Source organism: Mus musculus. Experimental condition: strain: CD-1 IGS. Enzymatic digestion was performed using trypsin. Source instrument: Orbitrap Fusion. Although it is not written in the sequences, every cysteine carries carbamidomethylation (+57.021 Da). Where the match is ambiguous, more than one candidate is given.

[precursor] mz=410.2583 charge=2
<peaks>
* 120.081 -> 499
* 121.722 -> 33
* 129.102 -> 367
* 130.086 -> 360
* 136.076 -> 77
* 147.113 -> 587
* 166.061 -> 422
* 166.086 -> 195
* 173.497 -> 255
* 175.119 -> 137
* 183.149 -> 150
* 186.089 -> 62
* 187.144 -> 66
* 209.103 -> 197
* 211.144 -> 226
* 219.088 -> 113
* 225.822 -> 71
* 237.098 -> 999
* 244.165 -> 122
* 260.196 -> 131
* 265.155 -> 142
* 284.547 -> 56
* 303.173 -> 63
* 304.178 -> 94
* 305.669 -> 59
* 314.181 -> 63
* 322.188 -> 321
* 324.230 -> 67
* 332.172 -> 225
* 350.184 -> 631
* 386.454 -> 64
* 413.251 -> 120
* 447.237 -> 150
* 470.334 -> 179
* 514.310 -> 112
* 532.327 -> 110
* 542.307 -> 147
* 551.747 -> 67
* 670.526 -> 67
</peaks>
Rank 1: (+27.99)-HAIPIIK
Confidence: 90%
Modifications: formylation on the N-terminus
Calculated monoisotopic mass: 818.5014 Da
Matched intensity: 68%
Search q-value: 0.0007
Marked peaks: 237.098 b2, 350.184 b3, 147.113 y1, 166.061 b1, 129.102 y1-H2O, 130.086 y1-NH3, 322.188 a3, 211.144 int IP, 332.172 b3-H2O, 209.103 a2, 470.334 y4, 183.149 int IP-CO, 447.237 b4, 542.307 b5-H2O, 260.196 y2, 219.088 b2-H2O, 324.230 int IPI